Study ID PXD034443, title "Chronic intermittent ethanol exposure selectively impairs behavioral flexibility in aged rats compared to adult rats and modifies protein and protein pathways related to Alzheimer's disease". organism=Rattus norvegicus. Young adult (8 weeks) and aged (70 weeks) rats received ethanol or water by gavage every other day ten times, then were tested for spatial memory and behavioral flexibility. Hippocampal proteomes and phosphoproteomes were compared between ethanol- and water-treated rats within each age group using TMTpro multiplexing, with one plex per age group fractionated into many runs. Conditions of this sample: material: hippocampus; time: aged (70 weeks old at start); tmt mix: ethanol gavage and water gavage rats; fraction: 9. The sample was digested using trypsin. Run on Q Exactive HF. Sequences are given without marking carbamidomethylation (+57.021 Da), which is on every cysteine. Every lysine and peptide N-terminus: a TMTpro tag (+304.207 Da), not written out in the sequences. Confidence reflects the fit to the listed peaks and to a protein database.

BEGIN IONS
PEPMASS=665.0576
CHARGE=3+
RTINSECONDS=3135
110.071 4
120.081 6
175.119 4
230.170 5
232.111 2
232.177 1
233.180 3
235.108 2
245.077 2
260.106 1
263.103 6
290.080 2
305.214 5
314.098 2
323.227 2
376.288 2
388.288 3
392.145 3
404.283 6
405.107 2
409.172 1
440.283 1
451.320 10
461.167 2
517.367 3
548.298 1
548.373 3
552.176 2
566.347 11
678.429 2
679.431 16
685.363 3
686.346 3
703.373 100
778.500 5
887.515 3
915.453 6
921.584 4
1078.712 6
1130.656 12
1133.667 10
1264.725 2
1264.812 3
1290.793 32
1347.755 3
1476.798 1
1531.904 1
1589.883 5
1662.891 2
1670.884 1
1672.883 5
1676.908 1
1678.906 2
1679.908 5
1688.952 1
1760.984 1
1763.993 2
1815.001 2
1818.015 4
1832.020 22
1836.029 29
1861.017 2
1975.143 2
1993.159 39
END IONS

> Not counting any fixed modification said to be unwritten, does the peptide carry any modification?
Modifications to report: none.

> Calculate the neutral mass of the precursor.
Evaluating 3 × (m/z − 1.00728) gives 1992.151 Da.

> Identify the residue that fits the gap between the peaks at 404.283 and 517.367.
The residue matching the gap of 113.084 is leucine or isoleucine (L/I), residue mass 113.084.

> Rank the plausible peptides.
VLEKPDPGSLSSR
Estimated probability: 99%

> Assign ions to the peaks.
- 175.119: y1+
- 703.373: y7+
- 915.453: y9+
- 1347.755: y10+
- 1476.798: y11+
- 1589.883: y12+
- 404.283: b1+
- 517.367: b2+
- 1078.712: b4+
- 1290.793: b6+
- 1531.904: b9+
- 685.363: y7-H2O+
- 686.346: y7-NH3+
- 376.288: a1+
- 1993.159: precursor+
- 305.214: tag ion